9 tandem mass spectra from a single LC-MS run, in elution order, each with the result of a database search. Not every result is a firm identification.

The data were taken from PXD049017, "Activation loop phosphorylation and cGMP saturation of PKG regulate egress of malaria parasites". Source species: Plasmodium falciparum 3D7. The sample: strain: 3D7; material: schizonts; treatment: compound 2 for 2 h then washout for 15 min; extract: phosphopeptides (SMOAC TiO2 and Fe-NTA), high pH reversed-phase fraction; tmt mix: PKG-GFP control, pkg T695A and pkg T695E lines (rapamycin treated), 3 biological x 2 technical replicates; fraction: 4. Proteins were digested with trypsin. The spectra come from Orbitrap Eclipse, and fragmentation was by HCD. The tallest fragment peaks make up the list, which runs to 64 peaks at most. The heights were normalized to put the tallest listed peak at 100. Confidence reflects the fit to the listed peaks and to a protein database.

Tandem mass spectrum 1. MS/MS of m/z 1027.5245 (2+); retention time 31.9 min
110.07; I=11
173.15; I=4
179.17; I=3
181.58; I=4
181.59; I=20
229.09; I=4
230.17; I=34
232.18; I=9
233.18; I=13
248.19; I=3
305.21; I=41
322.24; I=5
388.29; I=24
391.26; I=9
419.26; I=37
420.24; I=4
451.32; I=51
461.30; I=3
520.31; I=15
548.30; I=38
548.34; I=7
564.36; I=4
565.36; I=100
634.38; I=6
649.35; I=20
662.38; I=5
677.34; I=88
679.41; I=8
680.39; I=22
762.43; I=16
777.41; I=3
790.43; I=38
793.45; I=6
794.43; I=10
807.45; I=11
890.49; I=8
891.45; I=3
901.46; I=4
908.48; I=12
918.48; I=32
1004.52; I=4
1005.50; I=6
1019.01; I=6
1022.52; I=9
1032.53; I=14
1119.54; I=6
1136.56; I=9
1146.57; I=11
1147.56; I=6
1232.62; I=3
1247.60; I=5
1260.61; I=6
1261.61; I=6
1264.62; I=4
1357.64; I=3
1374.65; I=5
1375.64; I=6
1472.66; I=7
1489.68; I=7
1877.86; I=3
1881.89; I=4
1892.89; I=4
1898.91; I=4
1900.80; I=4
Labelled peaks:
m/z 451.32: y1 +K[+304.2071]
m/z 565.36: y2 +N
m/z 680.39: y3 +N[+0.9840]
m/z 794.43: y4 +N
m/z 908.48: y5 +N
m/z 1022.52: y6 +N
m/z 1136.56: y7 +N
m/z 1264.62: y8 +Q
m/z 419.26: b1 +[+304.2071]-N
m/z 548.30: b2 +E
m/z 677.34: b3 +E
m/z 790.43: b4 +L
m/z 918.48: b5 +Q
m/z 1032.53: b6 +N
m/z 1146.57: b7 +N
m/z 1260.61: b8 +N
m/z 1374.65: b9 +N
m/z 1489.68: b10 +N[+0.9840]
m/z 548.34: y2-NH3
m/z 662.38: y3-H2O
m/z 777.41: y4-NH3
m/z 891.45: y5-NH3
m/z 1005.50: y6-NH3
m/z 1119.54: y7-NH3
m/z 1247.60: y8-NH3
m/z 901.46: b5-NH3
m/z 1357.64: b9-NH3
m/z 1472.66: b10-NH3
m/z 391.26: a1
m/z 520.31: a2
m/z 649.35: a3
m/z 762.43: a4
m/z 890.49: a5
m/z 1232.62: a8
m/z 1019.01: p-NH3 2+
m/z 229.09: internal-NN
m/z 305.21: tag ion
Peptide: [+304.2071]-NEELQNNNNN[+0.9840]NK[+304.2071] (85%) or [+304.2071]-NEELQNNNN[+0.9840]NNK[+304.2071] (10%)

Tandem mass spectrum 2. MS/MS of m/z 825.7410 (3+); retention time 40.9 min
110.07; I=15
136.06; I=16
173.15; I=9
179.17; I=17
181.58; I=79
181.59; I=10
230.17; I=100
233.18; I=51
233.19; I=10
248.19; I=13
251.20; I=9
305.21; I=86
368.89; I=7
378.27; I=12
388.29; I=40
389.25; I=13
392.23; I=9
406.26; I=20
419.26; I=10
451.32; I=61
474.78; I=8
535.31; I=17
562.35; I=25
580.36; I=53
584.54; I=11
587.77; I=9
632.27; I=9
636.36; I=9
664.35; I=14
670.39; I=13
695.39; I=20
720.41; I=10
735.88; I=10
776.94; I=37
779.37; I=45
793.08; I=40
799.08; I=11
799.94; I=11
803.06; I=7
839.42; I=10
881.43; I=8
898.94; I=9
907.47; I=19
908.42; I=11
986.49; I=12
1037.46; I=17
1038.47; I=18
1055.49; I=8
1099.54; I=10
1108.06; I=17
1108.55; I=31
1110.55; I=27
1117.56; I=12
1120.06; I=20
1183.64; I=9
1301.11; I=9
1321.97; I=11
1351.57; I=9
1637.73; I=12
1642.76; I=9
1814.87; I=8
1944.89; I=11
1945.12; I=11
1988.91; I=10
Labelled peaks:
m/z 451.32: y1 +K[+304.2071]
m/z 580.36: y2 +E
m/z 695.39: y3 +D
m/z 406.26: b1 +[+304.2071]-T
m/z 535.31: b2 +E
m/z 664.35: b3 +E
m/z 779.37: b4 +D
m/z 908.42: b5 +E
m/z 1037.46: b6 +E
m/z 562.35: y2-H2O
m/z 907.47: y5-H3PO4
m/z 670.39: y6-H3PO4 2+
m/z 839.42: y8-H2O 2+
m/z 898.94: b10-H3PO4 2+
m/z 378.27: a1
m/z 636.36: a3
m/z 305.21: tag ion
m/z 1038.47: b6 isotope
Peptide: [+304.2071]-TEEDEEK[+304.2071]T[+79.9663]EDEK[+304.2071] with an M+1 precursor (99%)

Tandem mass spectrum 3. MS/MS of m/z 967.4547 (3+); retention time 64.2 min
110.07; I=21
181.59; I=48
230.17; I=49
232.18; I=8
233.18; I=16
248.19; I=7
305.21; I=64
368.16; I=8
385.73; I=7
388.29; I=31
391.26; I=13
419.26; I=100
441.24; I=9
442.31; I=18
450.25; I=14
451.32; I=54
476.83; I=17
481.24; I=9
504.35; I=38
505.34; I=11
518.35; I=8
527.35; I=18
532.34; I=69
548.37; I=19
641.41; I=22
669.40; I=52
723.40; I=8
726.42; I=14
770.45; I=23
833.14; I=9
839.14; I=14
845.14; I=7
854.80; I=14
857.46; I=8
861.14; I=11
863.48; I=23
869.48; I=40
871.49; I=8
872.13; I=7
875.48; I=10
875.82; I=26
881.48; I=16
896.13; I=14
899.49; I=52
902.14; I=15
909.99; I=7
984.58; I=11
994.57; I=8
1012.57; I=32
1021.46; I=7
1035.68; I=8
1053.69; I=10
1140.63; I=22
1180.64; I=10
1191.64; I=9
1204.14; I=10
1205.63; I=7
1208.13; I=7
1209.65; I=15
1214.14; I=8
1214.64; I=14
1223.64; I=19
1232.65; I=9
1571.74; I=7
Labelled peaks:
m/z 451.32: y1 +K[+304.2071]
m/z 442.31: y2 2+ +K[+304.2071]
m/z 419.26: b1 +[+304.2071]-N
m/z 532.34: b2 +I
m/z 669.40: b3 +H
m/z 770.45: b4 +T
m/z 385.73: b4 2+
m/z 899.49: b5 +E
m/z 450.25: b5 2+
m/z 1012.57: b6 +I
m/z 1140.63: b7 +Q
m/z 476.83: y3-H3PO4 2+
m/z 1053.69: y4-H3PO4
m/z 527.35: y4-H3PO4 2+
m/z 881.48: b5-H2O
m/z 441.24: b5-H2O 2+
m/z 994.57: b6-H2O
m/z 1209.65: b8-H3PO4
m/z 391.26: a1
m/z 504.35: a2
m/z 641.41: a3
m/z 871.49: a5
m/z 984.58: a6
m/z 368.16: internal-HTE
m/z 481.24: internal-IHTE
m/z 110.07: imm H
m/z 305.21: tag ion
Peptide: [+304.2071]-NIHTEIQS[+79.9663]C[+57.0215]S[+79.9663]DTS[+79.9663]K[+304.2071]K[+304.2071] (95%)

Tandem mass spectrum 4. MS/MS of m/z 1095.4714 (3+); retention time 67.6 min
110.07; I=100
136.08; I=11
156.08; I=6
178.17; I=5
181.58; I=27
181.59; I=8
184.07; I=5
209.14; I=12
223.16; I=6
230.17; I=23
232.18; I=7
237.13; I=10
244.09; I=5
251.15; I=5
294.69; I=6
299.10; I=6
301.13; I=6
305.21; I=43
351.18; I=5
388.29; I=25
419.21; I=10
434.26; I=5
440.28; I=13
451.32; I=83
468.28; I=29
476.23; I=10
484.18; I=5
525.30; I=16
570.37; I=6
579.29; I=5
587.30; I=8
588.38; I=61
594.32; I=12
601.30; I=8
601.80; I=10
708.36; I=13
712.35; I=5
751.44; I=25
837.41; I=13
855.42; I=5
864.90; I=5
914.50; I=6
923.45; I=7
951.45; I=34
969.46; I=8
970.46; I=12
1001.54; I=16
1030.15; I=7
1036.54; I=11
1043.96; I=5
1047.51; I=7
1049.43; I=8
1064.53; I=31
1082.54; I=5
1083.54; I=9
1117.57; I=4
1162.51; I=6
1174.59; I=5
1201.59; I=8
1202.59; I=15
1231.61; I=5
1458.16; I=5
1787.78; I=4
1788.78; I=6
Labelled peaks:
m/z 451.32: y1 +K[+304.2071]
m/z 588.38: y2 +H
m/z 294.69: y2 2+
m/z 751.44: y3 +Y
m/z 914.50: y4 +Y
m/z 1001.54: y5 +S
m/z 468.28: b1 +[+304.2071]-Y
m/z 525.30: b2 +G
m/z 1049.43: b6
m/z 1162.51: b7 +L
m/z 570.37: y2-H2O
m/z 594.32: b3-H3PO4
m/z 708.36: b4-H3PO4
m/z 837.41: b5-H3PO4
m/z 951.45: b6-H3PO4
m/z 1064.53: b7-H3PO4
m/z 1201.59: b8-H3PO4
m/z 601.30: b8-H3PO4 2+
m/z 440.28: a1
m/z 209.14: internal-HV-CO
m/z 223.16: internal-LH-CO
m/z 237.13: internal-HV
m/z 244.09: internal-NE
m/z 251.15: internal-LH
m/z 301.13: internal-YH
m/z 351.18: internal-HVN
m/z 110.07: imm H
m/z 136.08: imm Y
m/z 305.21: tag ion
m/z 601.80: b8-H3PO4 2+ isotope
m/z 1202.59: b8-H3PO4 isotope
Peptide: [+304.2071]-YGS[+79.9663]NENLHVNS[+79.9663]DEENDSYYHK[+304.2071] with an M+2 precursor (95%)

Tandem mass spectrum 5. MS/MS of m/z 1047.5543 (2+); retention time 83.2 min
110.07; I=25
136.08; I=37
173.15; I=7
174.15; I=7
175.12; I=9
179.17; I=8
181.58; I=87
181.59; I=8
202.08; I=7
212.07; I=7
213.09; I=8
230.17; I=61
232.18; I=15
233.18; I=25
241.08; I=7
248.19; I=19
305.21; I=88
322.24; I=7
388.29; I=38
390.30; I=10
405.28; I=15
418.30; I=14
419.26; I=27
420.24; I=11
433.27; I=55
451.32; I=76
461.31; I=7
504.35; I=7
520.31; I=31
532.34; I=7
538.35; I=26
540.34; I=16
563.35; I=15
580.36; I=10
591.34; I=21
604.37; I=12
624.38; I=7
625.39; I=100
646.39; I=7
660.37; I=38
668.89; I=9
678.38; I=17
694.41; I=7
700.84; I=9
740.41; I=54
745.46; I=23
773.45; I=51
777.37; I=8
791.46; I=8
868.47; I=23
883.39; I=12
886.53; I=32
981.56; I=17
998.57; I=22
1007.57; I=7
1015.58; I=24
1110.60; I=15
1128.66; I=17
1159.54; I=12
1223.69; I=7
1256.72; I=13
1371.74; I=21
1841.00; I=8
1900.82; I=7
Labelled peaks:
m/z 451.32: y1 +K[+304.2071]
m/z 538.35: y2 +S
m/z 625.39: y3 +S
m/z 433.27: b1 +[+304.2071]-Q
m/z 520.31: b2 +S
m/z 591.34: b3 +A
m/z 660.37: b4-H3PO4
m/z 773.45: b5-H3PO4
m/z 886.53: b6-H3PO4
m/z 1015.58: b7-H3PO4
m/z 1128.66: b8-H3PO4
m/z 1256.72: b9-H3PO4
m/z 405.28: a1
m/z 563.35: a3
m/z 305.21: tag ion
Peptide: [+304.2071]-QSAS[+79.9663]IIELQNSSK[+304.2071] with an M+1 precursor (75%)

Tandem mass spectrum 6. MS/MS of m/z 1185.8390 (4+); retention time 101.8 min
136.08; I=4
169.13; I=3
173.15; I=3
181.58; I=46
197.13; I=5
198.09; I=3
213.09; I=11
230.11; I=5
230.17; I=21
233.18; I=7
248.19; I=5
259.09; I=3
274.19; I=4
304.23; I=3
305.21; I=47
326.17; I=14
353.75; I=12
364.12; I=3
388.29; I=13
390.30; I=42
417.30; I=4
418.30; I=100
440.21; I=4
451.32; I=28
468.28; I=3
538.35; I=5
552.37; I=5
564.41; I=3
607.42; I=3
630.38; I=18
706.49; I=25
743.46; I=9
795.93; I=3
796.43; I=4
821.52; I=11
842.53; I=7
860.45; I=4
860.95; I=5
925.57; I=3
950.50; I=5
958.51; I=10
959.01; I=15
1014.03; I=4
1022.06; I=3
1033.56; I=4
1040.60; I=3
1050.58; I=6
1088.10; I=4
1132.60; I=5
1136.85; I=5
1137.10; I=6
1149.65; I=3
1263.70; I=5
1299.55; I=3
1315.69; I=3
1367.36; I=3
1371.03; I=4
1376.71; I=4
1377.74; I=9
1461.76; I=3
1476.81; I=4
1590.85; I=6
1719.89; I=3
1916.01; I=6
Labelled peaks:
m/z 451.32: y1 +K[+304.2071]
m/z 607.42: y2 +R
m/z 706.49: y3 +V
m/z 353.75: y3 2+
m/z 821.52: y4 +D
m/z 1050.58: y6 +ND
m/z 1149.65: y7 +V
m/z 1263.70: y8 +N
m/z 1377.74: y9 +N
m/z 1476.81: y10 +V
m/z 1590.85: y11 +N
m/z 795.93: y11 2+
m/z 1719.89: y12 +E
m/z 860.45: y12 2+
m/z 1916.01: y14 +PV
m/z 958.51: y14 2+
m/z 418.30: b1 +[+304.2071]-I
m/z 630.38: b3 +PD
m/z 743.46: b4 +L
m/z 842.53: b5 +V
m/z 1033.56: y6-NH3
m/z 1014.03: y15-NH3 2+
m/z 925.57: b6-H3PO4
m/z 1040.60: b7-H3PO4
m/z 390.30: a1
m/z 169.13: internal-PV-CO
m/z 197.13: internal-PV
m/z 213.09: internal-PD
m/z 230.11: internal-TQ
m/z 259.09: internal-EE
m/z 326.17: internal-PDL
m/z 440.21: internal-PVEN
m/z 305.21: tag ion
m/z 796.43: y11 2+ isotope
m/z 860.95: y12 2+ isotope
m/z 959.01: y14 2+ isotope
Peptide: [+304.2071]-IPDLVT[+79.9663]DENEK[+304.2071]T[+79.9663]NVEETQPVENVNNVNDDVRK[+304.2071] with an M+1 precursor (50%) or [+304.2071]-IPDLVT[+79.9663]DENEK[+304.2071]TNVEET[+79.9663]QPVENVNNVNDDVRK[+304.2071] with an M+1 precursor (35%) or [+304.2071]-IPDLVTDENEK[+304.2071]T[+79.9663]NVEET[+79.9663]QPVENVNNVNDDVRK[+304.2071] with an M+1 precursor (10%)

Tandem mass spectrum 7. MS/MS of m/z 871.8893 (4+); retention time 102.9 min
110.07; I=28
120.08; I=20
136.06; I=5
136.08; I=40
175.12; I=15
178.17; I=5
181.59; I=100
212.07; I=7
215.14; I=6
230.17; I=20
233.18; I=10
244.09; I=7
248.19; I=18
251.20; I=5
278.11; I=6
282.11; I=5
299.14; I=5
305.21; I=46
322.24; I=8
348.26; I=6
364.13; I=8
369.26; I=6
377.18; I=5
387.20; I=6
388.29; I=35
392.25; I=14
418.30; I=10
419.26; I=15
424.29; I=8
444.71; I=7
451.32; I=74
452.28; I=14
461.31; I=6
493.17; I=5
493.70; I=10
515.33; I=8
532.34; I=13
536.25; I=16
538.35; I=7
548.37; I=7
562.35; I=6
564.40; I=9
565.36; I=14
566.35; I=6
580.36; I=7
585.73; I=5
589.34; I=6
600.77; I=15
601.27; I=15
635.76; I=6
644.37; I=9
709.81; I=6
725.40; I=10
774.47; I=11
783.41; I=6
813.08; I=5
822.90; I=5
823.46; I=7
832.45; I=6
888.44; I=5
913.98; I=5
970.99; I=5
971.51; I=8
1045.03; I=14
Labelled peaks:
m/z 175.12: y1 +R
m/z 515.33: y4 +NLI
m/z 644.37: y5 +E
m/z 888.44: y7 +ED
m/z 725.40: y9 2+ +EK[+304.2071]
m/z 832.45: y11 2+ +VD
m/z 913.98: y12 2+ +Y
m/z 970.99: y13 2+ +N
m/z 452.28: b1 +[+304.2071]-F
m/z 589.34: b2 +H
m/z 493.70: b5 2+ +S[+79.9663]DD
m/z 387.20: b4-H3PO4 2+
m/z 444.71: b5-H3PO4 2+
m/z 424.29: a1
m/z 377.18: internal-NYV
m/z 110.07: imm H
m/z 120.08: imm F
m/z 136.08: imm Y
m/z 305.21: tag ion
Peptide: [+304.2071]-FHS[+79.9663]DDS[+79.9663]NEFNYVDEK[+304.2071]EDENLIR with an M+1 precursor (85%) or [+304.2071]-FHS[+79.9663]DDS[+79.9663]N[+0.9840]EFNYVDEK[+304.2071]EDENLIR (5%) or [+304.2071]-FHS[+79.9663]DDS[+79.9663]NEFN[+0.9840]YVDEK[+304.2071]EDENLIR (5%)

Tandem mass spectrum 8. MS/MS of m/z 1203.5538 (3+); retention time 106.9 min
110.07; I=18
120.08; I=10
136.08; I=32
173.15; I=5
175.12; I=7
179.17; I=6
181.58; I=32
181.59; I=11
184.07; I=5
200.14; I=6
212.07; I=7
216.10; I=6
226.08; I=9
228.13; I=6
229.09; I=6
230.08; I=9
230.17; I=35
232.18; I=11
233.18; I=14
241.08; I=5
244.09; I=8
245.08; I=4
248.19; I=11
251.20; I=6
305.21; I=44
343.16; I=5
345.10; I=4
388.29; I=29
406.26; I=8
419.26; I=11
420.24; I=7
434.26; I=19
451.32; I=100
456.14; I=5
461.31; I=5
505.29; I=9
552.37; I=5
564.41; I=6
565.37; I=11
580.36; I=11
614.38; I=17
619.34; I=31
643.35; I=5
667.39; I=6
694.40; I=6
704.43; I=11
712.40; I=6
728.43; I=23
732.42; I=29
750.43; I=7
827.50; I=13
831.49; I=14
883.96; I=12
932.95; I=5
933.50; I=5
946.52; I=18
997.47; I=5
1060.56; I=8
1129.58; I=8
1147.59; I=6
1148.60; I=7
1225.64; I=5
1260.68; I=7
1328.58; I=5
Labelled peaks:
m/z 451.32: y1 +K[+304.2071]
m/z 614.38: y2 +Y
m/z 728.43: y3 +N
m/z 827.50: y4 +V
m/z 434.26: b1 +[+304.2071]-E
m/z 505.29: b2 +A
m/z 619.34: b3 +N
m/z 732.42: b4 +I
m/z 831.49: b5 +V
m/z 946.52: b6 +D
m/z 1060.56: b7 +N
m/z 1147.59: b8 +S
m/z 1260.68: b9 +I
m/z 1129.58: b8-H2O
m/z 406.26: a1
m/z 704.43: a4
m/z 200.14: internal-NI-CO
m/z 216.10: internal-NE-CO
m/z 226.08: internal-NE-H2O
m/z 228.13: internal-NI
m/z 229.09: internal-NN
m/z 230.08: internal-DN
m/z 244.09: internal-NE
m/z 343.16: internal-VEN
m/z 345.10: internal-NDD
m/z 136.08: imm Y
m/z 305.21: tag ion
m/z 1148.60: b8 isotope
Peptide: [+304.2071]-EANIVDNSIM[+15.9949]S[+79.9663]NNENDDVENYVNYK[+304.2071] with an M+1 precursor (65%) or [+304.2071]-EANIVDNSIM[+15.9949]SNNENDDVENY[+79.9663]VNYK[+304.2071] with an M+1 precursor (25%)

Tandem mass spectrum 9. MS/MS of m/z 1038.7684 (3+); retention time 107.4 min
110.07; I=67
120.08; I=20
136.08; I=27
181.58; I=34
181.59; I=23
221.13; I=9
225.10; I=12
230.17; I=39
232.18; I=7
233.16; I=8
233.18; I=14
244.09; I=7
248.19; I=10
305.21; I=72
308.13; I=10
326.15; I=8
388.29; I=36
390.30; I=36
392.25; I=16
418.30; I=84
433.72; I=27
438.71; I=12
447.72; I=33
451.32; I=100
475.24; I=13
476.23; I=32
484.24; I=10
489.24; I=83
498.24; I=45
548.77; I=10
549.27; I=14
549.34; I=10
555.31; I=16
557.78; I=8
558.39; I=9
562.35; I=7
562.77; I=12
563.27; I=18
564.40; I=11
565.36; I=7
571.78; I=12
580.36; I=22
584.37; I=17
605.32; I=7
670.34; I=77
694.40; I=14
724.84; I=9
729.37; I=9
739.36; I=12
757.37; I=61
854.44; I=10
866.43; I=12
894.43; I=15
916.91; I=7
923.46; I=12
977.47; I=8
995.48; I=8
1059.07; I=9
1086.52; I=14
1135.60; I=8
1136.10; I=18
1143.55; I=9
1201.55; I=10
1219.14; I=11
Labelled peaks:
m/z 451.32: y1 +K[+304.2071]
m/z 580.36: y2 +E
m/z 694.40: y3 +N
m/z 854.44: y4 +C[+57.0215]
m/z 392.25: b1 +[+304.2071]-S
m/z 555.31: b2 +Y
m/z 670.34: b3 +D
m/z 757.37: b4 +S
m/z 894.43: b5 +H
m/z 447.72: b5 2+
m/z 995.48: b6 +T
m/z 498.24: b6 2+
m/z 571.78: b7 2+ +F
m/z 562.35: y2-H2O
m/z 923.46: y5-H3PO4
m/z 1086.52: y6-H3PO4
m/z 1201.55: y7-H3PO4
m/z 739.36: b4-H2O
m/z 438.71: b5-H2O 2+
m/z 977.47: b6-H2O
m/z 489.24: b6-H2O 2+
m/z 562.77: b7-H2O 2+
m/z 729.37: a4
m/z 866.43: a5
m/z 225.10: internal-SH
m/z 244.09: internal-NE
m/z 308.13: internal-SHT-H2O
m/z 326.15: internal-SHT
m/z 110.07: imm H
m/z 120.08: imm F
m/z 136.08: imm Y
m/z 305.21: tag ion
m/z 563.27: b7-H2O 2+ isotope
Peptide: [+304.2071]-SYDSHTFIES[+79.9663]FDDYS[+79.9663]C[+57.0215]NEK[+304.2071] with an M+2 precursor (90%) or [+304.2071]-SYDSHT[+79.9663]FIESFDDYS[+79.9663]C[+57.0215]NEK[+304.2071] with an M+2 precursor (10%)